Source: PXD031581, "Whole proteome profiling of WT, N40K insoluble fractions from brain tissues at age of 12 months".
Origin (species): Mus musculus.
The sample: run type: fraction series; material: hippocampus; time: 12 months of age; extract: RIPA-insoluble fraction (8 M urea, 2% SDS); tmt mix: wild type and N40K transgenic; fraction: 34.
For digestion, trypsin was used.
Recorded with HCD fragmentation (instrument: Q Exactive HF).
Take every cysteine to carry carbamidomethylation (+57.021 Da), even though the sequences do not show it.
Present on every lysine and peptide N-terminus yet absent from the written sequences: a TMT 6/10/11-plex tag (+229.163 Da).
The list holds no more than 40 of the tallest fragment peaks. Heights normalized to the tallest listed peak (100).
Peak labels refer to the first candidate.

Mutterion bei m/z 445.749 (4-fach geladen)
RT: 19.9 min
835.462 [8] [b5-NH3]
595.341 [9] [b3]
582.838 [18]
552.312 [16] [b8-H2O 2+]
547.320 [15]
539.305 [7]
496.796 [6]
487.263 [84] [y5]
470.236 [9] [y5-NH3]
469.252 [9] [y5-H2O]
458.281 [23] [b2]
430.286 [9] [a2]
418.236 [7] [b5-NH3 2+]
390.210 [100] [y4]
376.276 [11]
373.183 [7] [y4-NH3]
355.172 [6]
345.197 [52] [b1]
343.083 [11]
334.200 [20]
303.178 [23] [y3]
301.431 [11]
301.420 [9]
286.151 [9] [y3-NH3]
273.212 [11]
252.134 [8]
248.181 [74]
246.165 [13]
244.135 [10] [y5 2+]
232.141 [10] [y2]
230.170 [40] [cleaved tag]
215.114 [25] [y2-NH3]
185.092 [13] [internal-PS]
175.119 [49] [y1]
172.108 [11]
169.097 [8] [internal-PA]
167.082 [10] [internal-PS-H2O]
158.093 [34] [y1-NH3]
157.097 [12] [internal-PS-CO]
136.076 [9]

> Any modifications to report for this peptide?
The answer is no.

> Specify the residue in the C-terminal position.
R, arginine.

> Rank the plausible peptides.
DLHTRPATATPSAGR
Reliability: almost certain
Not ruled out: nothing close

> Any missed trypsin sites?
Missed cleavages: none.

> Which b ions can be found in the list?
b1, b2 and b3.

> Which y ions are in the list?
y1, y2, y3, y4 and y5.

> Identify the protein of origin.
Microtubule cross-linking factor 1 (Mtcl1, Q3UHU5), residues 51 to 65.